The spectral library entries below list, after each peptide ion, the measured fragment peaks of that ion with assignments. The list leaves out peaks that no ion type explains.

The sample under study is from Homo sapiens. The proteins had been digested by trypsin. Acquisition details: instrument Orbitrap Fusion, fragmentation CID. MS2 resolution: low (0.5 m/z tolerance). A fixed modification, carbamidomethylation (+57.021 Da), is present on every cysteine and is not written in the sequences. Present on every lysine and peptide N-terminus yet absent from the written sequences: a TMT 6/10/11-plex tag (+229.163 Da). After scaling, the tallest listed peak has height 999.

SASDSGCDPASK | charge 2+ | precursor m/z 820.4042
• 376.2 — 24 "y1"
• 463.4 — 40 "y2"
• 475.3 — 31 "b3"
• 590.3 — 349 "b4"
• 591.4 — 86 "b4+i"
• 613.4 — 32 "y4-H2O"
• 631.4 — 999 "y4"
• 632.4 — 330 "y4+i"
• 677.3 — 35 "b5"
• 811.7 — 151 "precursor-H2O(2+)"
• 894.4 — 28 "b7"
• 895.4 — 19 "b7+i"
• 963.5 — 22 "y7"
• 991.4 — 32 "b8-H2O"
• 1009.4 — 751 "b8"
• 1010.4 — 411 "b8+i"
• 1050.5 — 211 "y8"
• 1051.6 — 114 "y8+i"
• 1165.5 — 25 "y9"
Confidence in the match: 98%